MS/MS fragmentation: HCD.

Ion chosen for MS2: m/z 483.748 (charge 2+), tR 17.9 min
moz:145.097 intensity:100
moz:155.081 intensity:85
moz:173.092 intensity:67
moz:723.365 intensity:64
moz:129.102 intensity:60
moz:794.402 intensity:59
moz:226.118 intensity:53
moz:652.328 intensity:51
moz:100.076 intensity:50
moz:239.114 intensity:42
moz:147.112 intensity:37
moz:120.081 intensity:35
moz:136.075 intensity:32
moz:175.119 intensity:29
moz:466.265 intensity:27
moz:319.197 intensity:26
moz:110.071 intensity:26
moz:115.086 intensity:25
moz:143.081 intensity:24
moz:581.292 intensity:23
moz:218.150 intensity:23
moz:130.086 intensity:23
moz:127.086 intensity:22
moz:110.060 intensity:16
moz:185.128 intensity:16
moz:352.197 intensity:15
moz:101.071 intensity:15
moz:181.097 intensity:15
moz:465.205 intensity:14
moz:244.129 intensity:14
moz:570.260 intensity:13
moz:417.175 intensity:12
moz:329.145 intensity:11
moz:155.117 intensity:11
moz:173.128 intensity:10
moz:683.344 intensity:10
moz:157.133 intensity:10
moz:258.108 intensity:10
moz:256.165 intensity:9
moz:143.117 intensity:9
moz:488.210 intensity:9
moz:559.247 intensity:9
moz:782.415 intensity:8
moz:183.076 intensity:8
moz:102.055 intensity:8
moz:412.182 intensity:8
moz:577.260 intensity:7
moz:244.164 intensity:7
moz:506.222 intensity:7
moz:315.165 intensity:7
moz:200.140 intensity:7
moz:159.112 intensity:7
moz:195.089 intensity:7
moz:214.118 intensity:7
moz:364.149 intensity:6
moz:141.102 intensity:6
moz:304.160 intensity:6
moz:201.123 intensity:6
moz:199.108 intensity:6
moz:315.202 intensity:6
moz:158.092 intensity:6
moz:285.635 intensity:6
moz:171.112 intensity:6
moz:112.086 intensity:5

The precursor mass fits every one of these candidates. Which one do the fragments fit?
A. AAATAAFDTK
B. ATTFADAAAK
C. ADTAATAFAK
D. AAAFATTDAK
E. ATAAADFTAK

E (ATAAADFTAK). Matching b and y ions: 6 for A, 4 for B, 2 for C, 4 for D and 11 for E.

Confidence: very high, 99%
Ions assigned: 147.112: y1 | 218.150: y2 | 319.197: y3 | 466.265: y4 | 581.292: y5 | 652.328: y6 | 723.365: y7 | 794.402: y8 | 173.092: b2 | 244.129: b3 | 315.165: b4 | 129.102: y1-H2O | 130.086: y1-NH3 | 200.140: y2-H2O | 201.123: y2-NH3 | 155.081: b2-H2O | 226.118: b3-H2O | 145.097: a2 | 115.086: internal AA-CO | 143.081: internal AA | 214.118: internal AAA | 258.108: internal AAD | 329.145: internal AAAD | 364.149: internal DFT | 120.081: immonium F